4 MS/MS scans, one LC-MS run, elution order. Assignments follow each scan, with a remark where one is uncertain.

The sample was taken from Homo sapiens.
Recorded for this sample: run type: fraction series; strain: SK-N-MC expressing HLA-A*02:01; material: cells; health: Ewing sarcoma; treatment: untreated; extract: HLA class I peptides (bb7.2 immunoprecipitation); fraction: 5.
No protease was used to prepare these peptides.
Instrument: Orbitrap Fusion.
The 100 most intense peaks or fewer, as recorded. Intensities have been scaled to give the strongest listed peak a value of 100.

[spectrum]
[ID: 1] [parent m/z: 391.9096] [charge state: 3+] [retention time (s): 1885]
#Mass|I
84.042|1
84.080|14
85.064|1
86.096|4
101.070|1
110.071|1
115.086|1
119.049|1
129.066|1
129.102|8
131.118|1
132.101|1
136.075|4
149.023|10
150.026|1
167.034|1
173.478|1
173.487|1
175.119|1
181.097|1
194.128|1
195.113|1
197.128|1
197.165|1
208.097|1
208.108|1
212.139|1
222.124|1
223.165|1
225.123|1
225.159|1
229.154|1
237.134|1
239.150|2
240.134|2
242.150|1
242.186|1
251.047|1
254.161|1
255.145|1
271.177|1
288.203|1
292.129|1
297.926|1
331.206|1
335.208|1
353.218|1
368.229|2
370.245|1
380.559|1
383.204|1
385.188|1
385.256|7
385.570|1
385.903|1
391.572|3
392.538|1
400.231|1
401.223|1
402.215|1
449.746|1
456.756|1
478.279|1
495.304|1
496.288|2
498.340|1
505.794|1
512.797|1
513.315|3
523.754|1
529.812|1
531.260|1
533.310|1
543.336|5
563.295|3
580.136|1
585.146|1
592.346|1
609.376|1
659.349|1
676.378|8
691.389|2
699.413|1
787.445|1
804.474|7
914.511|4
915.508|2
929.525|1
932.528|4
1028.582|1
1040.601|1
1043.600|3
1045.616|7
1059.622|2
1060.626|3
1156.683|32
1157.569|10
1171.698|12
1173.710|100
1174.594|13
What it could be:
- KLQKYQPRI | 99%
Modified residues: none
Backbone bonds with an ion: 8 of 8
Species: Homo sapiens
Fragment annotation: 132.101 is y1; 288.203 is y2; 385.256 is y3; 513.315 is y4; 676.378 is y5; 804.474 is y6; 932.528 is y7; 1045.616 is y8; 242.186 is b2; 370.245 is b3; 498.340 is b4; 331.206 is b5(2+); 271.177 is y2-NH3; 368.229 is y3-NH3; 495.304 is y4-H2O; 496.288 is y4-NH3; 659.349 is y5-NH3; 787.445 is y6-NH3; 1028.582 is y8-NH3; 225.159 is b2-NH3; 353.218 is b3-NH3; 1173.710 is precursor; 84.080 is K-NH3 immonium; 86.096 is L/I immonium; 101.070 is Q immonium; 136.075 is Y immonium

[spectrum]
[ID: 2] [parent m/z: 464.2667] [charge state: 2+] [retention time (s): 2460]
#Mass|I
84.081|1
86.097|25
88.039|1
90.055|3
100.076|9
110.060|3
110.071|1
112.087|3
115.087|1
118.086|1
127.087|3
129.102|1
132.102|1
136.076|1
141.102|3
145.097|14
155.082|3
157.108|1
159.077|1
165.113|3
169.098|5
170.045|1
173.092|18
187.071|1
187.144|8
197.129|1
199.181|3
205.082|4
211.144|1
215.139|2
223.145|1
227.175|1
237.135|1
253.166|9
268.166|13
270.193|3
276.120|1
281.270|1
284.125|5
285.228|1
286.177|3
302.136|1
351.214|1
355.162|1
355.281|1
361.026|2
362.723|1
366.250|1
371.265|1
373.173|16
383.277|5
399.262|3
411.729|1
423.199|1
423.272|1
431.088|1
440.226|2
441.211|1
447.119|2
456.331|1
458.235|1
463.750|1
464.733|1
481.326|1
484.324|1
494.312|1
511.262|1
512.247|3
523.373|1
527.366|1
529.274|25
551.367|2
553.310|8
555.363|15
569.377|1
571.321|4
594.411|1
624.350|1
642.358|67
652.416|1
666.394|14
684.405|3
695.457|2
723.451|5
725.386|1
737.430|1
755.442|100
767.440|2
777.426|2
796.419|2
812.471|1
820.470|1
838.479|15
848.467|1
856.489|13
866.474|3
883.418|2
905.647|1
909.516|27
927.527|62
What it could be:
- ATLLRPADA | 99%
Modified residues: none
Backbone bonds with an ion: 8 of 8
Species: Homo sapiens
Fragment annotation: 90.055 is y1; 205.082 is y2; 276.120 is y3; 373.173 is y4; 529.274 is y5; 642.358 is y6; 755.442 is y7; 856.489 is y8; 173.092 is b2; 286.177 is b3; 399.262 is b4; 555.363 is b5; 652.416 is b6; 723.451 is b7; 838.479 is b8; 187.071 is y2-H2O; 355.162 is y4-H2O; 511.262 is y5-H2O; 512.247 is y5-NH3; 624.350 is y6-H2O; 737.430 is y7-H2O; 155.082 is b2-H2O; 268.166 is b3-H2O; 820.470 is b8-H2O; 145.097 is a2; 371.265 is a4; 527.366 is a5; 695.457 is a7; 927.527 is precursor; 141.102 is PA-CO internal; 169.098 is PA internal; 187.144 is TL-CO internal; 197.129 is TL-H2O internal; 199.181 is LL-CO internal; 215.139 is TL internal; 227.175 is LL internal; 270.193 is LR internal; 284.125 is PAD internal; 383.277 is LLR internal; 440.226 is RPAD internal; 484.324 is TLLR internal; 86.097 is L/I immonium; 88.039 is D immonium; 112.087 is R-NH3 immonium

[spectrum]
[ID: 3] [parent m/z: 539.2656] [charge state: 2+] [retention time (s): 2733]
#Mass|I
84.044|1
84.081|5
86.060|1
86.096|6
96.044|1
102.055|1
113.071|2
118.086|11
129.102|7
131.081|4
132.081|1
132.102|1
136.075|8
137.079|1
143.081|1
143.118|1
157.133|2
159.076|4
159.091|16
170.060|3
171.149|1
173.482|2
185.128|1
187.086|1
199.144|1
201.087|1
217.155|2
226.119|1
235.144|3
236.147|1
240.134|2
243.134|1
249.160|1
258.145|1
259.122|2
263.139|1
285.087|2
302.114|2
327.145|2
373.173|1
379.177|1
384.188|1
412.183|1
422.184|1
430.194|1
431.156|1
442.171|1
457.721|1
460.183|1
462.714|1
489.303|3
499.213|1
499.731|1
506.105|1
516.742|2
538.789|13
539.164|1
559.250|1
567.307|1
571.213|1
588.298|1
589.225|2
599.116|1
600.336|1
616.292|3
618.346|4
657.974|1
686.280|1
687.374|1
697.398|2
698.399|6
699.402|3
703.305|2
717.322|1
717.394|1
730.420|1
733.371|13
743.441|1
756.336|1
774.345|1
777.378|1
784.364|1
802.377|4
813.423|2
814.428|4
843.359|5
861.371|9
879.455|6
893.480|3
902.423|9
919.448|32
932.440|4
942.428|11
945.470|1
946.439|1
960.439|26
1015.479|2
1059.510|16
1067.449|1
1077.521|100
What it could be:
- GTWDEKGSVV | 99%
Modified residues: none
Backbone bonds with an ion: 8 of 9
Species: Homo sapiens
Fragment annotation: 118.086 is y1; 217.155 is y2; 489.303 is y5; 618.346 is y6; 733.371 is y7; 919.448 is y8; 159.076 is b2; 460.183 is b4; 589.225 is b5; 717.322 is b6; 774.345 is b7; 861.371 is b8; 960.439 is b9; 199.144 is y2-H2O; 600.336 is y6-H2O; 902.423 is y8-NH3; 327.145 is b3-H2O; 442.171 is b4-H2O; 571.213 is b5-H2O; 756.336 is b7-H2O; 843.359 is b8-H2O; 422.184 is b8-H2O(2+); 942.428 is b9-H2O; 131.081 is a2; 932.440 is a9; 1077.521 is precursor; 240.134 is EK-H2O internal; 258.145 is EK internal; 302.114 is WD internal; 373.173 is DEK internal; 430.194 is DEKG internal; 431.156 is WDE internal; 559.250 is WDEK internal; 84.044 is E-H2O immonium; 84.081 is K-NH3 immonium; 102.055 is E immonium; 159.091 is W immonium

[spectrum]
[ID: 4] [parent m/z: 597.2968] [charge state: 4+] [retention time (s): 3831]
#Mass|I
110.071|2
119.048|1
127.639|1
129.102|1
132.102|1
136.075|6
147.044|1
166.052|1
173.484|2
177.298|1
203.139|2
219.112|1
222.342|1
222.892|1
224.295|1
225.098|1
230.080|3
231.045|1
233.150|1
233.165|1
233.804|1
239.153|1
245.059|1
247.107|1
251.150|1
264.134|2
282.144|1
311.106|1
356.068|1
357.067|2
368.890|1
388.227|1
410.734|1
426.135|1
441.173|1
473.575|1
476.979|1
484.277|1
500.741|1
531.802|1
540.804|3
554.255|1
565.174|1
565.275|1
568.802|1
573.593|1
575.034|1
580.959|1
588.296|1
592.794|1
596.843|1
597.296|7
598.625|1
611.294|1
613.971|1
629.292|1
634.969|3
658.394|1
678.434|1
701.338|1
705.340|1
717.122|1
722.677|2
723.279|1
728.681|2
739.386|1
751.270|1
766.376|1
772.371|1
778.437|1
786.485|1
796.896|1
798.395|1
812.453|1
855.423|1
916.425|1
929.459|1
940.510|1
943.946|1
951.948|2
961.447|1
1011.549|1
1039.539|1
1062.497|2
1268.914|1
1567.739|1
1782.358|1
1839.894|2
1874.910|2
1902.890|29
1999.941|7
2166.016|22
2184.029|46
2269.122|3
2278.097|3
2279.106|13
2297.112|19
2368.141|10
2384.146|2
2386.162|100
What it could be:
- YM[Oxidation]DTSHLFNTQHARLAPPSLA | 60%
- another sequence or form | 40%
Fragment annotation: 203.139 is y2; 484.277 is y5; 311.106 is b2; 426.135 is b3; 751.270 is b6; 573.593 is b14(3+); 916.425 is b15(2+); 611.294 is b15(3+); 1902.890 is b16; 951.948 is b16(2+); 634.969 is b16(3+); 1999.941 is b17; 2184.029 is b19; 728.681 is b19(3+); 2297.112 is b20; 766.376 is b20(3+); 247.107 is b2-CH4SO; 2166.016 is b19-H2O; 2279.106 is b20-H2O; 723.279 is a6; 2269.122 is a20; 592.794 is precursor-H2O(4+); 597.296 is precursor(4+); 2386.162 is precursor; 225.098 is SH internal; 251.150 is HL internal; 264.134 is PPS-H2O internal; 282.144 is PPS internal; 441.173 is DTSH internal; 110.071 is H immonium; 136.075 is Y immonium